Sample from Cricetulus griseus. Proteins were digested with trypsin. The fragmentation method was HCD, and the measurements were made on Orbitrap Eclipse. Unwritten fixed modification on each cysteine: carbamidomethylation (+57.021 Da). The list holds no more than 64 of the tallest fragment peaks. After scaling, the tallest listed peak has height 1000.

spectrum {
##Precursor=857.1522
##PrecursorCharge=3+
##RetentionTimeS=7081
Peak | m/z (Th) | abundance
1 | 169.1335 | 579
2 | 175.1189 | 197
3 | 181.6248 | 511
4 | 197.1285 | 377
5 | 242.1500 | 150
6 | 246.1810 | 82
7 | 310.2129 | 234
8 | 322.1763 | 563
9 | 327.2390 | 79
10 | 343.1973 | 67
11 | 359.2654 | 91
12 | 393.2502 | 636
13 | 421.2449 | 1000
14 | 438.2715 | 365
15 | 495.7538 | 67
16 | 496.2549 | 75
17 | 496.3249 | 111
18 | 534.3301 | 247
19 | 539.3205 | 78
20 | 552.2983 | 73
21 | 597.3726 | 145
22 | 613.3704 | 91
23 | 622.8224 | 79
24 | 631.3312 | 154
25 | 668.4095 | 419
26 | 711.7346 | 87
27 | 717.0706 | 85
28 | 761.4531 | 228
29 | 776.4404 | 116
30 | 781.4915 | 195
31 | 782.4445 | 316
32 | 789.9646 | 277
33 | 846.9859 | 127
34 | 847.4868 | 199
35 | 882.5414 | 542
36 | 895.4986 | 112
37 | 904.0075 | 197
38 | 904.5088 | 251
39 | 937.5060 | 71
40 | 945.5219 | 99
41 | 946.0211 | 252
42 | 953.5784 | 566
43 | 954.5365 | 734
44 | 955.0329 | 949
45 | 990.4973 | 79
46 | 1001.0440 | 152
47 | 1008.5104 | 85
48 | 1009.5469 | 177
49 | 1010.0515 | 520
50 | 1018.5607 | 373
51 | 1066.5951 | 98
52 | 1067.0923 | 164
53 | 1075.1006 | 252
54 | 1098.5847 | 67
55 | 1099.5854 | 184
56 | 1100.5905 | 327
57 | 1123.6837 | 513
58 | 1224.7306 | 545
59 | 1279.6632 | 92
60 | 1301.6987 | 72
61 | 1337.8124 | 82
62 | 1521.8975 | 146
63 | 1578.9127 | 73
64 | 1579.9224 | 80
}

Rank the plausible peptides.
1. (pyro)-QIPVLQTNNGPSLTGLATIATHLVK, probability 99%

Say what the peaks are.
246.18 (y2); 359.27 (y3); 496.32 (y4); 597.37 (y5); 668.41 (y6); 781.49 (y7); 882.54 (y8); 953.58 (y9); 1123.68 (y11); 1224.73 (y12); 1337.81 (y13); 1521.90 (y15); 761.45 (y15++); 1578.91 (y16); 789.96 (y16++); 846.99 (y17++); 904.01 (y18++); 954.54 (y19++); 1018.56 (y20++); 1075.10 (y21++); 782.44 (y23+++); 322.18 (b3); 421.24 (b4); 534.33 (b5); 895.50 (y18-NH3++); 945.52 (y19-H2O++); 946.02 (y19-NH3++); 1009.55 (y20-H2O++); 1010.05 (y20-NH3++); 1066.60 (y21-NH3++); 197.13 (a2); 393.25 (a4); 242.15 (int. LQ); 310.21 (int. IPV); 343.20 (int. LQT); 438.27 (int. PVLQ); 539.32 (int. PVLQT); 847.49 (y17++ isotope); 904.51 (y18++ isotope); 955.03 (y19++ isotope); 1067.09 (y21-NH3++ isotope); 1579.92 (y16 isotope)